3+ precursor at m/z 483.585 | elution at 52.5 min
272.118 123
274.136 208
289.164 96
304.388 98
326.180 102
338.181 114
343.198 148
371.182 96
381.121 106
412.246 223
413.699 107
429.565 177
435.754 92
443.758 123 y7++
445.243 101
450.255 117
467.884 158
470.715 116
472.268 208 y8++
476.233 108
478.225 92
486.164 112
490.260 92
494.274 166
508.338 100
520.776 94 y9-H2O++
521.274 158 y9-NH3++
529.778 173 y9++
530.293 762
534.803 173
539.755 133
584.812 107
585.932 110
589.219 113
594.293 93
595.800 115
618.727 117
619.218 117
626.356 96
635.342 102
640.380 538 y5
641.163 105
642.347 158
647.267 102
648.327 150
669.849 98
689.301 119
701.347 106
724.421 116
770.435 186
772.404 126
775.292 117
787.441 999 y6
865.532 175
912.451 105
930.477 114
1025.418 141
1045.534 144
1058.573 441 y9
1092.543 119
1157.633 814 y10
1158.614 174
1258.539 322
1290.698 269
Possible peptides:
1) GSFVN[Deamidated]GVFEVHKK [0.99]
Modifications: deamidation on N5; Cleavages seen: 6 of 12; Organism: Homo sapiens; Stretches of unproven order: G1-F3, E9-K13

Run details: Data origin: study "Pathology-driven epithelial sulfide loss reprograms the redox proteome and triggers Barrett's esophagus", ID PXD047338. The biological source of the sample is Homo sapiens. Sample details: material: esophageal biopsy. The proteins were cleaved with trypsin. Source instrument: timsTOF Pro 2.